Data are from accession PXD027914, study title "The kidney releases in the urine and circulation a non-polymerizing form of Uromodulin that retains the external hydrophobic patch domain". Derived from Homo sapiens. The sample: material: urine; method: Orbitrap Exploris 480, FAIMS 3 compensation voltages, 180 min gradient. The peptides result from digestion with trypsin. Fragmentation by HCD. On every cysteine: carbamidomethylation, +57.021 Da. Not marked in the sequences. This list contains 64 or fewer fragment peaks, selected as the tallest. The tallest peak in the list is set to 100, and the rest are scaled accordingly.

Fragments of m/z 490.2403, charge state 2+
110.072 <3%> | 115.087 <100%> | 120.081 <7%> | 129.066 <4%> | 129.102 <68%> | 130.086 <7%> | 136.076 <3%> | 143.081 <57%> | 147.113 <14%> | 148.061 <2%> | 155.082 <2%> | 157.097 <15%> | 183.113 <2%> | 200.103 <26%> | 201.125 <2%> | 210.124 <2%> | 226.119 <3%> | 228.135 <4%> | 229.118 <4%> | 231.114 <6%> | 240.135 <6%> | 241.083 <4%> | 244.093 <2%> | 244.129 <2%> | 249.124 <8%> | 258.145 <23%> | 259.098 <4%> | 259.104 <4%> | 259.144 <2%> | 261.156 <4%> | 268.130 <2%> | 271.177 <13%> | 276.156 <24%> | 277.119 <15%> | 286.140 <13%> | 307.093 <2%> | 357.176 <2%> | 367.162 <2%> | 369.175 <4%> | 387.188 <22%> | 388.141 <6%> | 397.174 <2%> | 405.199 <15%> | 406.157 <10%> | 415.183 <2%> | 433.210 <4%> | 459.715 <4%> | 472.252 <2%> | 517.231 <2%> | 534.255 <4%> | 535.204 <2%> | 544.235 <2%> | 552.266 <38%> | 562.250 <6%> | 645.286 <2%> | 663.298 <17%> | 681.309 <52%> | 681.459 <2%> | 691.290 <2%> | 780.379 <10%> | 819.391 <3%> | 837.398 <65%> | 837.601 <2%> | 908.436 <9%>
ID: AAGVEFEEK
Probability correct: 0.99
Mods: none; Theoretical neutral mass: 978.4658 Da; Precursor mass error: +0.2 ppm; Matched intensity: 86%; Backbone bonds with an ion: 8 of 8; Precursor neutral mass: 978.466 Da; Residues the ladder does not order: none
Assigned peaks: 115.09 is a2, 120.08 is imm. F, 129.07 is AG internal, 129.10 is y1-H2O, 130.09 is y1-NH3, 143.08 is b2, 147.11 is y1, 157.10 is GV internal, 200.10 is b3, 201.13 is VE-CO internal, 228.14 is AGV internal, 229.12 is VE internal, 249.12 is EF-CO internal, 258.15 is y2-H2O, 268.13 is GVE-H2O internal, 276.16 is y2, 277.12 is EF internal, 286.14 is GVE internal, 357.18 is AGVE internal, 387.19 is y3-H2O, 405.20 is y3, 406.16 is EFE internal, 433.21 is GVEF internal, 534.26 is y4-H2O, 535.20 is EFEE internal, 552.27 is y4, 663.30 is y5-H2O, 681.31 is y5, 780.38 is y6, 819.39 is y7-H2O, 837.40 is y7, 908.44 is y8